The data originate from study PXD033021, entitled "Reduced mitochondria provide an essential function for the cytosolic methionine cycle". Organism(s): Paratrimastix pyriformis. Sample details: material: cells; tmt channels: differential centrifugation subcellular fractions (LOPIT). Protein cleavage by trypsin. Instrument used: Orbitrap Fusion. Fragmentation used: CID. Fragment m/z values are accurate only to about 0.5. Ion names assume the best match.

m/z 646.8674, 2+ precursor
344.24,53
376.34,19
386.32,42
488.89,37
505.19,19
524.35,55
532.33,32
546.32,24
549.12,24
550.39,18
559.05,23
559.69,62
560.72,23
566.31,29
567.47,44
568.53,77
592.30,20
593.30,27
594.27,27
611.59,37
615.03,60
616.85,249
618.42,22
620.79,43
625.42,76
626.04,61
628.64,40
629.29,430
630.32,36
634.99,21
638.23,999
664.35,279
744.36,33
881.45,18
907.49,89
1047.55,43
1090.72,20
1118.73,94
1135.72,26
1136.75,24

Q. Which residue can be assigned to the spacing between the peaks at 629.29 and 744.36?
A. Observed 115.07, residue mass 115.03, matched to aspartate (D).

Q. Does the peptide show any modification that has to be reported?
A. Yes. The peptide carries the following: a TMT 6/10/11-plex tag on the N-terminus.

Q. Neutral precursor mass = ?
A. The m/z less the proton mass (1.00728), all multiplied by 2, is 1291.720 Da.

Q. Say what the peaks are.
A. b1 = 386.32 | b2-NH3 = 532.33 | y7 = 629.29 | y7 iso1 = 630.32 | precursor-H2O²⁺ = 638.23 | b3 = 664.35 | y8 = 744.36 | y9 = 907.49 | b8 = 1047.55 | b9 = 1118.73

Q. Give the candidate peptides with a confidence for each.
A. (+229.16)-RYDAGALAAR, very strong

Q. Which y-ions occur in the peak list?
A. y7, y8 and y9.

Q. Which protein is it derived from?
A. GPI transamidase component PIG-T (PAPYR_3965, A0ABQ8UN67), residues 403 to 412.

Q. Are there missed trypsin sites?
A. Yes; the enzyme missed 1, after R1.